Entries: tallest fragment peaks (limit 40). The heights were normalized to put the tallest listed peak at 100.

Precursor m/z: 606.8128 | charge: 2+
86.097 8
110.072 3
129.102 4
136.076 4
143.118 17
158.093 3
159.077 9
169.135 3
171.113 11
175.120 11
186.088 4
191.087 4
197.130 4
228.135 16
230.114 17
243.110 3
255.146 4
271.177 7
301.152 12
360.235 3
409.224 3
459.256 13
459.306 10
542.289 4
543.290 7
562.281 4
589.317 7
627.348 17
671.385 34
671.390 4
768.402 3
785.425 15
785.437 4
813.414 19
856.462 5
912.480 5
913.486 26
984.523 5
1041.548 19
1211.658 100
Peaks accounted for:
- y5, 459.256
- y7 +PA, 627.348
- y9 +GE, 813.414
- y10 +V, 912.480
- b2 +TG, 159.077
- b3 +A, 230.114
- b4 +A, 301.152
- y1-H2O, 129.102
- AVG internal, 228.135
Candidates:
  TGAAVGEPAPAGSK, probability 90%
Mods: none
Matched intensity: 25%
Cleavages seen: 6 of 13
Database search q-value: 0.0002
From protein: Oligopeptide transport ATP-binding protein OppD (oppD2, A0ABY3YZC7)
Residues whose order the peaks leave open: T1-G2, G6-E7, P8-A9, P10-K14

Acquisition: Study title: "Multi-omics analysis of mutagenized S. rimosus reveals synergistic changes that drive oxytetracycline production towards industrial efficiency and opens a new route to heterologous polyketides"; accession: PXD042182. Organism(s): Streptomyces rimosus subsp. rimosus. Sample conditions: material: cells. Protein cleavage by trypsin. Spectra were acquired on Q Exactive HF. Fragment peaks have been charge-reduced to 1+ wherever their charge could be determined.